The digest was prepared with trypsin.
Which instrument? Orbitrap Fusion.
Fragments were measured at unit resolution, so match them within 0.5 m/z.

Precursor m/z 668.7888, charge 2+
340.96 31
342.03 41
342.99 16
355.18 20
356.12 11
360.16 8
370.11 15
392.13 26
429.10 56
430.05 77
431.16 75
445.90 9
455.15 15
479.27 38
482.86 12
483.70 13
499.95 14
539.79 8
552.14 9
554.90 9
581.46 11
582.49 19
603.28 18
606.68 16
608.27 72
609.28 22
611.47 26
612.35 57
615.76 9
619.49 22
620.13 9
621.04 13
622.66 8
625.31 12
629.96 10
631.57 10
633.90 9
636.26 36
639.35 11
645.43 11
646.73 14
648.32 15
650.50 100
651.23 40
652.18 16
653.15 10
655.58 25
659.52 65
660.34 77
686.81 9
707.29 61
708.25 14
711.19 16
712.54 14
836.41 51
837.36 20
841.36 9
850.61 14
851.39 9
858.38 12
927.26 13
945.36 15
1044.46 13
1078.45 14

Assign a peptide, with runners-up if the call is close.
- EEEIEVESGC[+57.0215]R - very high, 99%

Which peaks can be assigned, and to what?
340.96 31 ?
342.03 41 ?
342.99 16 ?
355.18 20 ?
356.12 11 ?
360.16 8 a(3)
370.11 15 b(3)-H2O
392.13 26 y(3)
429.10 56 ?
430.05 77 ?
431.16 75 ?
445.90 9 ?
455.15 15 ?
479.27 38 y(4)
482.86 12 ?
483.70 13 ?
499.95 14 ?
539.79 8 y(9)++
552.14 9 ?
554.90 9 ?
581.46 11 ?
582.49 19 ?
603.28 18 ?
606.68 16 ?
608.27 72 y(5)
609.28 22 y(5) isotope
611.47 26 ?
612.35 57 ?
615.76 9 ?
619.49 22 ?
620.13 9 ?
621.04 13 ?
622.66 8 ?
625.31 12 ?
629.96 10 ?
631.57 10 ?
633.90 9 ?
636.26 36 ?
639.35 11 ?
645.43 11 ?
646.73 14 ?
648.32 15 ?
650.50 100 ?
651.23 40 ?
652.18 16 ?
653.15 10 ?
655.58 25 ?
659.52 65 precursor-H2O++
660.34 77 ?
686.81 9 ?
707.29 61 y(6)
708.25 14 y(6) isotope
711.19 16 ?
712.54 14 ?
836.41 51 y(7)
837.36 20 y(7) isotope
841.36 9 ?
850.61 14 ?
851.39 9 ?
858.38 12 b(7)
927.26 13 ?
945.36 15 b(8)
1044.46 13 ?
1078.45 14 y(9)

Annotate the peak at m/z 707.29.
The signal at m/z 707.29 corresponds to y(6), namely the last 6 residues (VESGCR), charge 1+.